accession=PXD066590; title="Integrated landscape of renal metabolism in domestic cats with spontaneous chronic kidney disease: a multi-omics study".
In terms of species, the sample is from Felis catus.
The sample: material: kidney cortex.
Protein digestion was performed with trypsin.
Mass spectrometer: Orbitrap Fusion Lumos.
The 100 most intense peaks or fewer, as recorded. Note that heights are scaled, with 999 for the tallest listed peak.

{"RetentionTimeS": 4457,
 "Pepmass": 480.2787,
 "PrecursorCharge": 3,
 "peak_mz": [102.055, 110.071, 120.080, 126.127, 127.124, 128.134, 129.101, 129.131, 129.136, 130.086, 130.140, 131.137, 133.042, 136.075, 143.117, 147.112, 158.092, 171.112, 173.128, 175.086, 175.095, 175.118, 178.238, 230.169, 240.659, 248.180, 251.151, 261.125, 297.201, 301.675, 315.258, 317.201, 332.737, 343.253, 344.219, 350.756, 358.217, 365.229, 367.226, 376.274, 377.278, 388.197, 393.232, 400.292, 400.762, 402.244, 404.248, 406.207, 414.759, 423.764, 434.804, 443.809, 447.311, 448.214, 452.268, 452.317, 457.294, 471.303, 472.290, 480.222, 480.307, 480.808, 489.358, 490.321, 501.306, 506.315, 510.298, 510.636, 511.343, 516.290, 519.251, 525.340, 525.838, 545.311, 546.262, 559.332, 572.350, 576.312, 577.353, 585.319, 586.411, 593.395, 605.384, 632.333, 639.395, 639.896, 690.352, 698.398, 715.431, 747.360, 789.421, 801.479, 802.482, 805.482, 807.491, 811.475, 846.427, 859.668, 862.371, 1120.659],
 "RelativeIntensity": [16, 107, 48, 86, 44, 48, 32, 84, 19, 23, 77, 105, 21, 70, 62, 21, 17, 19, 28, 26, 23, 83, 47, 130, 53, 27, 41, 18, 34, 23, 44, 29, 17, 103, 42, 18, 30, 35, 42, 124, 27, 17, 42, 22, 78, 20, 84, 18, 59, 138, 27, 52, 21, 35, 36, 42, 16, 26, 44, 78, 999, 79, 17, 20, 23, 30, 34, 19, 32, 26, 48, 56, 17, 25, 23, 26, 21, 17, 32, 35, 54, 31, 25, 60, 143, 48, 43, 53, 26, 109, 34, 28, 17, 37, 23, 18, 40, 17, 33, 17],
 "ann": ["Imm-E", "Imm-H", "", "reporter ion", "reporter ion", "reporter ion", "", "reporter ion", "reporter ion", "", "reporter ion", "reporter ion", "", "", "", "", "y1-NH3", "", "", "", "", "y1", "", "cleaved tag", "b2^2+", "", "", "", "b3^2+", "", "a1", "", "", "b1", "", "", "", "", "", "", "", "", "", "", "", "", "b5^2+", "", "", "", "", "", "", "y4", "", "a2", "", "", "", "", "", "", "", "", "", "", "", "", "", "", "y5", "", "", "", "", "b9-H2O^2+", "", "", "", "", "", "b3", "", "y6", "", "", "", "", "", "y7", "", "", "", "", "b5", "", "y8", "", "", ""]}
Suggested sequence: (tmt)-IHLVDLAGSER
Reliability: 50%
Other candidates: (tmt)-LHLVDLAGSER, probability 50%
The I/L forms fit the peaks equally well.
Measured neutral mass: 1437.814 Da